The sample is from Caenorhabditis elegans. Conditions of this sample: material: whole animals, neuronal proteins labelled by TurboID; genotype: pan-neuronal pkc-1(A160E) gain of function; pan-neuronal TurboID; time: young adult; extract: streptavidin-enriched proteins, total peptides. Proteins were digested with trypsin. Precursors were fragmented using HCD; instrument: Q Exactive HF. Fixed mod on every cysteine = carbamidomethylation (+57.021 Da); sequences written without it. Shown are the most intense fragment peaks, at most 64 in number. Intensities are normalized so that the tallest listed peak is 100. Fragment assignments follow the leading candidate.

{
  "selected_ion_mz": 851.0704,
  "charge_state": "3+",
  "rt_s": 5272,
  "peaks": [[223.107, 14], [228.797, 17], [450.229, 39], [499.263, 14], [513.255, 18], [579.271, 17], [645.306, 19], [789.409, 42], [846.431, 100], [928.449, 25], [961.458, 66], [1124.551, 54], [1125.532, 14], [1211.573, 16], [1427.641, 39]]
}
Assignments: 450.229 y4, 579.271 y5 +E, 789.409 y7 +PL, 846.431 y8 +G, 961.458 y9 +D, 1427.641 y13, 928.449 b8, 513.255 b9++ +P
Rank 1: KSPSHLDYPVSESYDGPLESTSR
Est. probability: 0.90
Lower-ranked matches: n/a
PTMs: none
Monoisotopic mass: 2550.1874 Da
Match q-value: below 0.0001
Taxon: Caenorhabditis elegans
Observed mass: 2550.189 Da